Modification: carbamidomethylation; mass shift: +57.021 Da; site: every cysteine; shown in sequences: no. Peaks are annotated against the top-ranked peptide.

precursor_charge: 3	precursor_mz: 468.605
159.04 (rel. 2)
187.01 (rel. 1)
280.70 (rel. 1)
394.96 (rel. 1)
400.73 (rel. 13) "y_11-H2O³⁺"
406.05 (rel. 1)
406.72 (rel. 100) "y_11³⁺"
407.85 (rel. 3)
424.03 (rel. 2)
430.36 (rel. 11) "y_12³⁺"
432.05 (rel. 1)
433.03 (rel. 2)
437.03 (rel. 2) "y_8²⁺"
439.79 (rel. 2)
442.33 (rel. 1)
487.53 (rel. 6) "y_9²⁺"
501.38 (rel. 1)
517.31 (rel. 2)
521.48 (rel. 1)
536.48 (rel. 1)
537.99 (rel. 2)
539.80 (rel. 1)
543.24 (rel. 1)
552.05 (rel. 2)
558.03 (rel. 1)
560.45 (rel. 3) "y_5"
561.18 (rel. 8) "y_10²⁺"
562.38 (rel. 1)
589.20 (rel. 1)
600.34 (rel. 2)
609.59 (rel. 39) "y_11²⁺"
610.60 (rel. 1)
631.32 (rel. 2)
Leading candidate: DAPFTKIATGKVR, high
Molecular formula: C63H106N18O18
Share of listed intensity explained: 83%
Cleavages seen: 6 of 12
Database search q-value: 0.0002
Protein's organism: Schizosaccharomyces pombe
Precursor neutral mass: 1402.793 Da

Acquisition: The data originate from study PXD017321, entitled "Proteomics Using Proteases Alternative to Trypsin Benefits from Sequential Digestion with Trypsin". The analysed material came from Schizosaccharomyces pombe OY26. Experimental condition: strain: oy26; material: whole cell lysate; extract: in-gel digest with AspN. Proteolysis was carried out with Asp-N. How were the spectra acquired? On LTQ Orbitrap Elite, using CID. Fragment m/z values are accurate only to about 0.5.